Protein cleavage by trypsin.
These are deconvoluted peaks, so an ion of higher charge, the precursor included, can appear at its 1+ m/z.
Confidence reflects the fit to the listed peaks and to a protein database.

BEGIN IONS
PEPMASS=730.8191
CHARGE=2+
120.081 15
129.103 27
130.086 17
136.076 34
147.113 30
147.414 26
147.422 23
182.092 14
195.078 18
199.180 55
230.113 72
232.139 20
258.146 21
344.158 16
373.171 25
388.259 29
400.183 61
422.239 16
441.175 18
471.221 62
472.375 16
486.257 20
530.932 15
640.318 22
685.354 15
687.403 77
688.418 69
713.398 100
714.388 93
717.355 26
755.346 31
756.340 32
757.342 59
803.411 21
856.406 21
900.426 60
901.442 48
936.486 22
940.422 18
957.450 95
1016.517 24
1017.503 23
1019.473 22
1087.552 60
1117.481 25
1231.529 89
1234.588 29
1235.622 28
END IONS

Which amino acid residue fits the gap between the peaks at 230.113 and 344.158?
Gap 114.045: asparagine (N), residue mass 114.043.

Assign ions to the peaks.
147.11,y1 +K
422.24,y3 +FQ
640.32,y5 +SM
900.43,y7 +PY
957.45,y8 +G
1117.48,y9 +C[Carbamidomethyl]
1231.53,y10 +N
230.11,b2 +TQ
344.16,b3 +N
129.10,y1-H2O
130.09,y1-NH3
258.15,y2-NH3
940.42,y8-NH3
120.08,imm(F)
136.08,imm(Y)

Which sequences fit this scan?
TQNC[Carbamidomethyl]GPYSMFQK
P(correct): 99%

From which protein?
Glutamine-dependent NAD(+) synthetase (LOC113508446, A0A7E5X3T0, Trichoplusia ni), residues 607 to 618.